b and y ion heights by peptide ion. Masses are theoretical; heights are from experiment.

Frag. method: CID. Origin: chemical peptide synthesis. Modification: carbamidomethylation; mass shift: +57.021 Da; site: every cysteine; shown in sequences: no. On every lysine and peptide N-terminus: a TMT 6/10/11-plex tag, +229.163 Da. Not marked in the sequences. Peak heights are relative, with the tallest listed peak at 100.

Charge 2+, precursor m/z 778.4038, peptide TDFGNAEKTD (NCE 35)
331.218;11 (b1)
446.245;96 (b2)
555.785;4 (y8++)
592.350;44 (y3)
593.313;26 (b3)
613.299;37 (y9++)
650.335;15 (b4)
661.361;48 (b8++)
711.885;74 (b9++)
721.393;59 (y4)
764.378;19 (b5)
792.430;15 (y5)
835.415;15 (b6)
906.473;15 (y6)
963.494;30 (y7)
964.457;52 (b7)
1110.563;100 (y8)
1225.590;19 (y9)

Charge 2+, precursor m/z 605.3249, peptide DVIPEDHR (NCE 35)
175.119;3 (y1)
312.178;70 (y2)
345.197;6 (b1)
427.205;3 (y3)
444.266;8 (b2)
518.269;2 (b7++)
556.247;1 (y4)
557.350;20 (b3)
653.300;4 (y5)
654.402;2 (b4)
766.384;3 (y6)
783.445;5 (b5)
865.453;4 (y7)
898.472;100 (b6)
1035.531;4 (b7)

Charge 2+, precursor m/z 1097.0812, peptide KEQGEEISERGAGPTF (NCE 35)
364.187;3 (y3)
421.208;4 (y4)
549.267;6 (y6)
587.428;67 (b1)
680.380;8 (b8++)
705.368;63 (y7)
716.471;70 (b2)
739.350;1 (y14++)
744.901;18 (b9++)
803.871;1 (y15++)
822.951;80 (b10++)
834.410;20 (y8)
844.529;45 (b3)
851.462;27 (b11++)
886.981;58 (b12++)
901.551;31 (b4)
915.492;65 (b13++)
921.442;48 (y9)
964.018;14 (b14++)
1014.542;60 (b15++)
1030.593;92 (b5)
1034.526;85 (y10)
1159.636;100 (b6)
1163.569;64 (y11)
1272.720;46 (b7)
1292.612;12 (y12)
1349.633;54 (y13)
1359.752;16 (b8)
1477.692;38 (y14)
1488.795;57 (b9)
1606.734;46 (y15)
1644.896;5 (b10)
1701.917;1 (b11)
1772.954;2 (b12)
1829.976;2 (b13)

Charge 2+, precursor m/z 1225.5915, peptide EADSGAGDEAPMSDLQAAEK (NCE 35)
359.213;4 (b1)
376.276;10 (y1)
430.250;7 (b2)
505.318;11 (y2)
545.277;61 (b3)
576.355;13 (y3)
632.309;7 (b4)
647.393;19 (y4)
659.847;2 (y10++)
689.330;9 (b5)
759.887;2 (y12++)
760.367;14 (b6)
775.451;8 (y5)
817.389;7 (b7)
888.535;62 (y6)
932.416;100 (b8)
1003.562;11 (y7)
1061.458;52 (b9)
1090.594;16 (y8)
1132.496;70 (b10)
1229.548;1 (b11)
1318.687;83 (y10)
1360.589;9 (b12)
1389.724;35 (y11)
1447.621;4 (b13)
1518.767;53 (y12)
1562.648;37 (b14)
1633.794;5 (y13)
1675.732;6 (b15)
1690.816;11 (y14)
1761.853;4 (y15)
1803.790;11 (b16)
1818.874;6 (y16)
1874.828;6 (b17)
1905.906;29 (y17)
1945.865;5 (b18)